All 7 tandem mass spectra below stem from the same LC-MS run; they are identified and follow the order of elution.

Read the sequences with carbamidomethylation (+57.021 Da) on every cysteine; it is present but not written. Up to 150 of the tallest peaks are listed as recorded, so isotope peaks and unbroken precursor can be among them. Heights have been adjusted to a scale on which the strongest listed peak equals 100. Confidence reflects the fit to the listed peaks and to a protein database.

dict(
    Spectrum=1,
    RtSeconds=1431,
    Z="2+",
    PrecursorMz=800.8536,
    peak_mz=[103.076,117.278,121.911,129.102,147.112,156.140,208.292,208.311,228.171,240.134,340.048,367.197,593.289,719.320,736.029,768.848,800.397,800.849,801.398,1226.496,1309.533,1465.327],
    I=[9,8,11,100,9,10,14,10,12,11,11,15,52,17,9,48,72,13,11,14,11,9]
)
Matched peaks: 129.102 is y1-H2O | 147.112 is y1 | 228.171 is b2 | 367.197 is y3 | 593.289 is y5 | 768.848 is precursor-CH4SO^2 | 800.849 is precursor^2 | 1226.496 is y10 | 1309.533 is y11-CH4SO
Call: VKM(+15.99)DCQETPEGYK (strong, 90%)
Molecular formula: C66H105N17O25S2
Theoretical neutral mass: 1599.6909 Da
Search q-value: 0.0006
Protein's organism: Homo sapiens

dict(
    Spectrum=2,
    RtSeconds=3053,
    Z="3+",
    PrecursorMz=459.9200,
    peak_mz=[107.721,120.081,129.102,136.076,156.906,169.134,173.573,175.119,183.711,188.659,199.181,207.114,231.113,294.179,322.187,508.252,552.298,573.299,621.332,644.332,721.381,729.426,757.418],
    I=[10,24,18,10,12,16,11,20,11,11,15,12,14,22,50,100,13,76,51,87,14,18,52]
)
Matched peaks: 120.081 is imm F | 175.119 is y1 | 322.187 is y2 | 508.252 is y4 | 573.299 is b5 | 621.332 is y5 | 644.332 is b6 | 729.426 is a7 | 757.418 is b7
Call: SLRTDALLGEFR (very strong, 99%)
Molecular formula: C60H100N18O19
Theoretical neutral mass: 1376.7412 Da
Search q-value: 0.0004
Protein's organism: Homo sapiens

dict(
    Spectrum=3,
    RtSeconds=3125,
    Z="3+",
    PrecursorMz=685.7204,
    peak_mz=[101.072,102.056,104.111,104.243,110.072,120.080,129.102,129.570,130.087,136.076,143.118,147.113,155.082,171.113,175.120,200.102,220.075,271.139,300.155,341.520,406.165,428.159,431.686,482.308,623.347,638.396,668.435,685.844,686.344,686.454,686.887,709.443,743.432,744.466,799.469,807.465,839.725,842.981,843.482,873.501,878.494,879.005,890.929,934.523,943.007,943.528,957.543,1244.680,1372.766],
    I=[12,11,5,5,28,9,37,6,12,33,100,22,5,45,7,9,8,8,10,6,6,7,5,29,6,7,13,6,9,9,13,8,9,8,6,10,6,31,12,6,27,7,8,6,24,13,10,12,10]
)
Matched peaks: 101.072 is imm Q | 102.056 is imm E | 129.102 is y1-H2O | 130.087 is y1-NH3 | 143.118 is a2 | 147.113 is y1 | 171.113 is b2 | 200.102 is int. AQ | 271.139 is int. AAQ | 300.155 is b3 | 743.432 is y12^2 | 744.466 is y6 | 807.465 is y13^2 | 842.981 is y14^2 | 843.482 is y14^2+i | 873.501 is y7 | 878.494 is y15^2 | 934.523 is y16-NH3^2 | 943.007 is y16^2 | 1244.680 is y10 | 1372.766 is y11
Call: GLEAAQIKELEELRQTVK (very strong, 99%)
Molecular formula: C89H155N25O30
Theoretical neutral mass: 2054.1372 Da
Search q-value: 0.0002
Protein's organism: Homo sapiens

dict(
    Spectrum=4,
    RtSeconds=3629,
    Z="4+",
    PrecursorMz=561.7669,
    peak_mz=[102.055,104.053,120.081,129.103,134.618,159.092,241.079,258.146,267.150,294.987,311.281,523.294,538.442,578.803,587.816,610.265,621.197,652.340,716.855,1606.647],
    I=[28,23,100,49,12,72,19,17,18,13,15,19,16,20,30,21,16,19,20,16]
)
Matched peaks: 102.055 is imm E | 104.053 is imm M | 120.081 is imm F | 129.103 is y1-H2O | 159.092 is imm W | 258.146 is y2-H2O | 267.150 is y4^2 | 523.294 is y8^2 | 578.803 is y9-H2O^2 | 587.816 is y9^2 | 610.265 is b4 | 652.340 is y10^2 | 716.855 is y11^2
Call: FFWEMAEEEGWIREKEK (strong, 90%)
Molecular formula: C104H146N24O30S
Theoretical neutral mass: 2243.0357 Da
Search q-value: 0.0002
Protein's organism: Homo sapiens

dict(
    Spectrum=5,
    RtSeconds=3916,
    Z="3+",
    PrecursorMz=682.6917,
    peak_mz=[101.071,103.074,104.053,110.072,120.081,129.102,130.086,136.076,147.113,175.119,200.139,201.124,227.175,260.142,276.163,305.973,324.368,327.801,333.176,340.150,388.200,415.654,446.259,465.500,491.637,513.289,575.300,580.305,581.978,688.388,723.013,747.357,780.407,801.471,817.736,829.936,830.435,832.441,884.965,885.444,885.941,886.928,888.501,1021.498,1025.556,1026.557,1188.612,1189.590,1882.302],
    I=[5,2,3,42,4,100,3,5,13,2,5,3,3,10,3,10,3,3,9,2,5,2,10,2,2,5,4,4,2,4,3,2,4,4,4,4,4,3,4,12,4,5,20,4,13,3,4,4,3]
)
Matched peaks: 101.071 is imm Q | 104.053 is imm M | 110.072 is imm H | 129.102 is y1-H2O | 130.086 is y1-NH3 | 136.076 is imm Y | 147.113 is y1 | 201.124 is int. SL | 227.175 is int. LL | 260.142 is b2 | 333.176 is y3 | 388.200 is b3 | 446.259 is y4 | 513.289 is y9^2 | 575.300 is y5 | 688.388 is y6 | 780.407 is y13^2 | 801.471 is y7 | 829.936 is y14^2 | 830.435 is y14^2+i | 884.965 is y15-H2O^2 | 885.444 is y15-NH3^2 | 885.941 is y15-NH3^2+i | 888.501 is y8 | 1021.498 is b8 | 1025.556 is y9 | 1026.557 is y9+i | 1188.612 is y10
Call: MKQVEELYHSLLELGEK (very strong, 99%)
Molecular formula: C91H148N22O29S
Theoretical neutral mass: 2045.0503 Da
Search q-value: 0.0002
Protein's organism: Homo sapiens

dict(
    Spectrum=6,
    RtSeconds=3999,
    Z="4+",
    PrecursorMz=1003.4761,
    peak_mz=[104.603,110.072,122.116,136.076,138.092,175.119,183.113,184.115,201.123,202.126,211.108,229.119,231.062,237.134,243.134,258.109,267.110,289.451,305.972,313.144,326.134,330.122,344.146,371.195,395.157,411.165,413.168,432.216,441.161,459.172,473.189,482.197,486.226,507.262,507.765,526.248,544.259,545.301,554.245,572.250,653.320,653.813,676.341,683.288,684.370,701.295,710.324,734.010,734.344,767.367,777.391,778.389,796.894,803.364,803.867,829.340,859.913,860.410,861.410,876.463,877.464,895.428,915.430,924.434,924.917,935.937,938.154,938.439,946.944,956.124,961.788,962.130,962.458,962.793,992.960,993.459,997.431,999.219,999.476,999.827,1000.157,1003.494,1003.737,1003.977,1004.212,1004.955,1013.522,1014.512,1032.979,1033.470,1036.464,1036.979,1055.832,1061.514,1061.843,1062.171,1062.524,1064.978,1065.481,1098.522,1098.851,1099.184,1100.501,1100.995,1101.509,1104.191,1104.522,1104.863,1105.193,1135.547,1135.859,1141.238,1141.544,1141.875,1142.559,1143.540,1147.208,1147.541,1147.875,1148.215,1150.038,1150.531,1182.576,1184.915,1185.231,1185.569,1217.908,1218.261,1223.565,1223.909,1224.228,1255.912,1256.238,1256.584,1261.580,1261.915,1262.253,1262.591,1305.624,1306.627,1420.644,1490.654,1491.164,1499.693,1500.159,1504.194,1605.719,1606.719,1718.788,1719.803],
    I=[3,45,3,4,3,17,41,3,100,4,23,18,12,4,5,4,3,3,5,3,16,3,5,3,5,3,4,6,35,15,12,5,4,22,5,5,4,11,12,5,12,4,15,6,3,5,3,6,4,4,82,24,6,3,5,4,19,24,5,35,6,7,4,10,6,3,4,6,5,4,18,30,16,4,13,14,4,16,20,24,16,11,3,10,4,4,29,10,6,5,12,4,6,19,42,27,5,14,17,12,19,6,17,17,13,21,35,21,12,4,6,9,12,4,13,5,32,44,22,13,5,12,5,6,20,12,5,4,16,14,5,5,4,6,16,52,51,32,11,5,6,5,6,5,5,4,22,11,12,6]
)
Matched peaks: 110.072 is imm H | 136.076 is imm Y | 175.119 is y1 | 201.123 is a2 | 202.126 is a2+i | 211.108 is b2-H2O | 229.119 is b2 | 231.062 is int. DD | 237.134 is int. HV | 243.134 is int. LE | 258.109 is int. EQ | 267.110 is int. HE | 326.134 is b3-H2O | 344.146 is b3 | 432.216 is y3 | 441.161 is b4-H2O | 459.172 is b4 | 473.189 is int. DDLE | 486.226 is int. AERE | 507.262 is y8^2 | 507.765 is y8^2+i | 544.259 is a5 | 545.301 is y4 | 554.245 is b5-H2O | 572.250 is b5 | 653.320 is y10^2 | 676.341 is y5 | 683.288 is b6-H2O | 701.295 is b6 | 710.324 is y18^3 | 734.010 is y19^3 | 734.344 is y19^3+i | 777.391 is y6 | 778.389 is y6+i | 803.364 is y13^2 | 803.867 is y13^2+i | 829.340 is b7 | 859.913 is y14^2 | 860.410 is y14^2+i | 876.463 is y7 | 877.464 is y7+i | 915.430 is y15-H2O^2 | 924.434 is y15^2 | 961.788 is y25^3 | 962.130 is y25^3+i | 962.458 is y25^3+2i | 962.793 is y25^3+3i | 992.960 is y16^2 | 993.459 is y16^2+i | 997.431 is b8-H2O | 999.219 is precursor-NH3^4 | 999.476 is y26^3 | 1013.522 is y8 | 1036.464 is y17^2 | 1061.514 is y27^3 | 1061.843 is y27^3+i | 1062.171 is y27^3+2i | 1064.978 is y18^2 | 1065.481 is y18^2+i | 1100.501 is y19^2 | 1100.995 is y19^2+i | 1104.191 is y28^3 | 1104.522 is y28^3+i | 1104.863 is y28^3+2i | 1105.193 is y28^3+3i | 1141.544 is y20-NH3^2 | 1142.559 is y9 | 1147.208 is y29^3 | 1147.541 is y29^3+i | 1147.875 is y29^3+2i | 1148.215 is y29^3+3i | 1150.038 is y20^2 | 1150.531 is y20^2+i | 1184.915 is y30^3 | 1223.565 is b22-NH3^2 | 1261.580 is y32^3 | 1261.915 is y32^3+i | 1262.253 is y32^3+2i | 1262.591 is y32^3+3i | 1305.624 is y10 | 1306.627 is y10+i | 1420.644 is y11 | 1490.654 is b26-H2O^2 | 1491.164 is b26-H2O^2+i | 1499.693 is b26^2 | 1605.719 is y13 | 1606.719 is y13+i | 1718.788 is y14 | 1719.803 is y14+i
Call: EVDDLEQWIAEREVVAGSHELGQDYEHVTMLQER (very strong, 99%)
Molecular formula: C172H264N48O61S
Theoretical neutral mass: 4009.8752 Da
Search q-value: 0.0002
Protein's organism: Homo sapiens

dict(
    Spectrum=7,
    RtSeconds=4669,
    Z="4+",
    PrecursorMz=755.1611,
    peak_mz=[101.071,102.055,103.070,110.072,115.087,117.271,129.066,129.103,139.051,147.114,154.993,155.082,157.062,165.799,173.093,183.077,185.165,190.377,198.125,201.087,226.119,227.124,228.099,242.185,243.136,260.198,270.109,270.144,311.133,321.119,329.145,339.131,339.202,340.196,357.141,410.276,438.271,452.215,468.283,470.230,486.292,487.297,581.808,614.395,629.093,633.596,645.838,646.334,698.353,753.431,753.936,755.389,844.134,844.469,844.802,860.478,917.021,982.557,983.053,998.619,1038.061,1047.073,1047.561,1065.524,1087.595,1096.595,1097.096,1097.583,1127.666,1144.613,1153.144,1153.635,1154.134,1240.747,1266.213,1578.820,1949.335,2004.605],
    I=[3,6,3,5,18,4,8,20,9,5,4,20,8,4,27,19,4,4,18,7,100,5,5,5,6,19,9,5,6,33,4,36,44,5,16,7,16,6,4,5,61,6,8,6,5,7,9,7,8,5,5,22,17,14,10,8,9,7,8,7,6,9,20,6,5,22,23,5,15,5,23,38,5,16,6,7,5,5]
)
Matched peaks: 101.071 is imm Q | 102.055 is a1 | 110.072 is imm H | 129.103 is y1-H2O | 147.114 is y1 | 173.093 is a2 | 183.077 is b2-H2O | 201.087 is b2 | 242.185 is y2-H2O | 260.198 is y2 | 270.109 is b3-H2O | 339.202 is int. LPQ | 357.141 is b4-H2O | 438.271 is int. PQLV | 468.283 is y4-H2O | 470.230 is b5-H2O | 486.292 is y4 | 487.297 is y4+i | 614.395 is y5 | 698.353 is int. PQLVEM | 753.431 is y13^2 | 753.936 is y13^2+i | 844.134 is y22^3 | 844.469 is y22^3+i | 844.802 is y22^3+2i | 860.478 is y15^2 | 917.021 is y16^2 | 982.557 is y17^2 | 983.053 is y17^2+i | 998.619 is y9 | 1038.061 is y18-H2O^2 | 1047.073 is y18^2 | 1087.595 is y19-H2O^2 | 1096.595 is y19^2 | 1097.096 is y19^2+i | 1127.666 is y10 | 1144.613 is y20-NH3^2 | 1153.144 is y20^2 | 1240.747 is y11
Call: EASSLPQLVEMIVDHQIETGLLKPELK (very strong, 99%)
Molecular formula: C134H225N33O43S
Theoretical neutral mass: 3016.6155 Da
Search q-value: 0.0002
Protein's organism: Homo sapiens

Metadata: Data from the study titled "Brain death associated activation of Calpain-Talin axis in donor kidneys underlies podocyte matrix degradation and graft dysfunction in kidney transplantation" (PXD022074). Sampled organism(s): Homo sapiens. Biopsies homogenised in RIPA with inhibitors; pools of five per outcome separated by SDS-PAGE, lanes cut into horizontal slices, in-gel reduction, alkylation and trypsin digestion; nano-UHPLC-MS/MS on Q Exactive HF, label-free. Sample conditions: run type: fraction series; material: kidney cortex biopsy, pooled; fraction: gel slice 04. Peptides were produced with trypsin as the protease. The instrument was Q Exactive HF.